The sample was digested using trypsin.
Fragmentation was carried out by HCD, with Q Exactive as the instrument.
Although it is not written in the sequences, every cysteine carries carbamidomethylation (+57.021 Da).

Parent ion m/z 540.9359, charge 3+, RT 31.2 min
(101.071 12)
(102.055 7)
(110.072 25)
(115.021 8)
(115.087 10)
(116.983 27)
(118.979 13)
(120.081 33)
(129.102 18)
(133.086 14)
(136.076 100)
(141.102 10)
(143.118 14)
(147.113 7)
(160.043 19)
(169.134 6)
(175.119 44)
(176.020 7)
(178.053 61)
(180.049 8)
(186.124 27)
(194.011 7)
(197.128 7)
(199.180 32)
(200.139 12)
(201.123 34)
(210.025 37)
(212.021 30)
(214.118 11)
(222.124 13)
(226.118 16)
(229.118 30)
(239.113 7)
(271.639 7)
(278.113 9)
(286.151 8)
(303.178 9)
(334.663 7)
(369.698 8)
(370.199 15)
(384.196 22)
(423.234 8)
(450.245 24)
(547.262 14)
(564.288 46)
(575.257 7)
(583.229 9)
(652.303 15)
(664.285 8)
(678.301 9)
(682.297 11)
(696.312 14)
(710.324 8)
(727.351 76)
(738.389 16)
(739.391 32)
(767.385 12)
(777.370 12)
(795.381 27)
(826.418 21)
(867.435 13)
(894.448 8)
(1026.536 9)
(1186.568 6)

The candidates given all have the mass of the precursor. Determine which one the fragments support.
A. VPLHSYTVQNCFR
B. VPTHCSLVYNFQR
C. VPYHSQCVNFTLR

Answer B: VPTHCSLVYNFQR. Matched b and y fragment ions: 2 for A, 12 for B and 2 for C.

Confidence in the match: 0.99
Peak assignments: imm Y = 136.076, y5 = 727.351, y4 = 564.288, y1 = 175.119, int SL = 201.123, imm F = 120.081, b7 = 795.381, imm H = 110.072, y3 = 450.245, y6 = 826.418, y4-NH3 = 547.262, int PTHCSL = 696.312, b7-H2O = 777.370, imm Q = 101.071, a7 = 767.385, b6 = 682.297, int YN = 278.113, y2 = 303.178, int PTHCS = 583.229, y8 = 1026.536, y2-NH3 = 286.151, b8 = 894.448, y5-NH3 = 710.324, b6-H2O = 664.285, int TH = 239.113, b2 = 197.128, a2 = 169.134, y9 = 1186.568